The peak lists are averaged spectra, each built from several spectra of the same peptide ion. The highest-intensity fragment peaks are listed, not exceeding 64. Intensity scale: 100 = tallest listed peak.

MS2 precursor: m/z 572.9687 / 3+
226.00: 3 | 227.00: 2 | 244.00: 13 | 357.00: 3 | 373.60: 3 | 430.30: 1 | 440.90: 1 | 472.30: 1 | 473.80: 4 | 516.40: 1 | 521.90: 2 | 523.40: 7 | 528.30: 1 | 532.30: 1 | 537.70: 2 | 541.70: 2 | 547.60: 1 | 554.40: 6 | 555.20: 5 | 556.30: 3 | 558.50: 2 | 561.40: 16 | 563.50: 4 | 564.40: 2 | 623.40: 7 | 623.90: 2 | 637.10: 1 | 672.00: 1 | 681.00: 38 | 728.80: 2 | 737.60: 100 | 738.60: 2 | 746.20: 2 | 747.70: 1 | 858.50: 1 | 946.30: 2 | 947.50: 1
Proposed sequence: DQLDSLVSIAYHSLR (almost certain, 99%)
Elemental formula: C75H121N21O25
Theoretical neutral mass: 1715.8842 Da
Intensity explained: 73%
Taxon: Schizosaccharomyces pombe
Fragment assignments: b2-H2O+ (226.00), b2+ (244.00), b3+ (357.00), y6++ (373.60), y8++ (473.80), y9++ (523.40), y11++ (623.40), y12++ (681.00), y13++ (737.60), y6+ (746.20)

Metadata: Species sampled: Schizosaccharomyces pombe. Fragmentation: CID. MS2 resolution: low (0.5 m/z tolerance).